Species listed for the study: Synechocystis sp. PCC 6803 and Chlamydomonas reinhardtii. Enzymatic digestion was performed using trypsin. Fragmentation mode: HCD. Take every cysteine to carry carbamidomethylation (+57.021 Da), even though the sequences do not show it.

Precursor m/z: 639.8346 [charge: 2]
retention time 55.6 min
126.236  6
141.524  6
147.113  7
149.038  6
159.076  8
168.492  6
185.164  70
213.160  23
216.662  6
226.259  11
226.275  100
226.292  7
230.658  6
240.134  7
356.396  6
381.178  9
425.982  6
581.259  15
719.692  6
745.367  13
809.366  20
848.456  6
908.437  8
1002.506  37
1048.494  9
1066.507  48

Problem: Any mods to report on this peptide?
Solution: Yep: oxidation on M11.

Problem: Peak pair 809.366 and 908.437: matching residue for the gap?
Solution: The two peaks differ by 99.071; this matches valine (V), residue mass 99.068.

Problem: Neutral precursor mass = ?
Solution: 1277.655 Da = 2 × (m/z − 1.00728).

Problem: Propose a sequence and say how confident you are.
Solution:
#1 LVGTVDIEASM(ox)K, probability 99%

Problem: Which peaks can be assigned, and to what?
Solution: y1 (147.11), int GT (159.08), a2 (185.16), b2 (213.16), y3 (381.18), y5 (581.26), y7-CH4SO (745.37), y7 (809.37), y8 (908.44), y10-CH4SO (1002.51), y10-H2O (1048.49), y10 (1066.51)

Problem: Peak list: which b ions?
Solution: b2.

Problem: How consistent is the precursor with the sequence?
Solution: Computed m/z 639.8341, giving +0.7 ppm error.

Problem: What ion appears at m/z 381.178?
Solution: The peak at m/z 381.178 comes from y3, that is, the last 3 residues (SMK), charge 1+.